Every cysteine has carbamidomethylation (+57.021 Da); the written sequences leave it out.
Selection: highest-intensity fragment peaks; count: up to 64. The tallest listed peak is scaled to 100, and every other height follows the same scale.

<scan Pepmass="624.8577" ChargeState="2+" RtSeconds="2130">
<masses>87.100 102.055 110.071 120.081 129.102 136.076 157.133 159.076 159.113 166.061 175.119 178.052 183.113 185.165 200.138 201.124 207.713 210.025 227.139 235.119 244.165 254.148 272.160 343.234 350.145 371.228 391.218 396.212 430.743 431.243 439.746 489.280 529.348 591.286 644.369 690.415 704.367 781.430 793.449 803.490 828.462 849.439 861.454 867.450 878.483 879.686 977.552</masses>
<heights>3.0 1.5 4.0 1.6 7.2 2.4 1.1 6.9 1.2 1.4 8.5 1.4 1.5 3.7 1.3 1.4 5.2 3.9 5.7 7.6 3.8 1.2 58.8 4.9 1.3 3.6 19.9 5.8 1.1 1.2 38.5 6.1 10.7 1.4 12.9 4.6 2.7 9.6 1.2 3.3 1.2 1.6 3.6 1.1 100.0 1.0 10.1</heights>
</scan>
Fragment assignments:
878.483 y7
272.160 b3
439.746 y7++
391.218 y6++
644.369 y5
529.348 y4
977.552 y8
781.430 y6
175.119 y1
235.119 PH internal
159.076 b2
489.280 y8++
343.234 a4
110.071 imm. H
244.165 a3
371.228 b4
861.454 y7-NH3
591.286 PHDQL internal
350.145 PHD internal
254.148 b3-H2O
431.243 y7-H2O++ iso1
430.743 y7-H2O++
Best candidate: TGIVPHDQLLR
Probability correct: 99%
Mods: none | Calculated mass: 1247.6986 Da | Share of listed intensity explained: 83% | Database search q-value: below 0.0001 | From protein: Thioredoxin reductase (RAM_21455, A0A9R0NY33) | Protein positions: 225-235 | Taxon: Amycolatopsis mediterranei

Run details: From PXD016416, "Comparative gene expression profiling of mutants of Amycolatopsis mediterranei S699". Taxonomy: Amycolatopsis mediterranei S699. Digestion of the proteins employed trypsin. Mass spectrometer used: Q Exactive.